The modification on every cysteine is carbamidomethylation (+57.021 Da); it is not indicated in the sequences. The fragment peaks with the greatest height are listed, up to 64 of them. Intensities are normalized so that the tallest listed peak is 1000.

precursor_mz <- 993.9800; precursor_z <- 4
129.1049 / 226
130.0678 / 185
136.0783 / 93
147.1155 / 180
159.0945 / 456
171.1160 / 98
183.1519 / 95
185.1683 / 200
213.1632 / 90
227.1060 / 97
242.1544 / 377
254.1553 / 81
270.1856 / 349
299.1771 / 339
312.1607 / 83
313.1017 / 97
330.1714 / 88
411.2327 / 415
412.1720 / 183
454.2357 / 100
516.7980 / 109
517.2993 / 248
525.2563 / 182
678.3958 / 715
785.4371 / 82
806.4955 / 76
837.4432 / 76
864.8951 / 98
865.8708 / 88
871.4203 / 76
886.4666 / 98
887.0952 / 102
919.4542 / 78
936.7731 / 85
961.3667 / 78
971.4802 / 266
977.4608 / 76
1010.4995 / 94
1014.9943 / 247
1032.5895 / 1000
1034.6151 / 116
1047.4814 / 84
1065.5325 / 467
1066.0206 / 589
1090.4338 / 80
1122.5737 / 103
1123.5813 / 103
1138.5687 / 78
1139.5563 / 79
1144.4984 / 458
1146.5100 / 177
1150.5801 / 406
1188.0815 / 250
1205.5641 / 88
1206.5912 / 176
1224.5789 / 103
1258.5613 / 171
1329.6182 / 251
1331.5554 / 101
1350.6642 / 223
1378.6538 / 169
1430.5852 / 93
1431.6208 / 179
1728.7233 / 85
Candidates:
1) TCGGDSGGPLVCNGVLQGITSWGPEPCALPEKPAVYTK [0.60]
2) other [0.40]
Precursor neutral mass: 3971.891 Da
Annotated peaks:
y1-H2O: 129.1049
Imm-Y: 136.0783
y1: 147.1155
Imm-W: 159.0945
int GVL: 270.1856
int LQG: 299.1771
y3: 411.2327
y9²⁺: 516.7980
y6: 678.3958
y7: 806.4955
y9: 1032.5895
b15: 1431.6208

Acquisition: Sample source (organism): Homo sapiens. Dissociation method: HCD.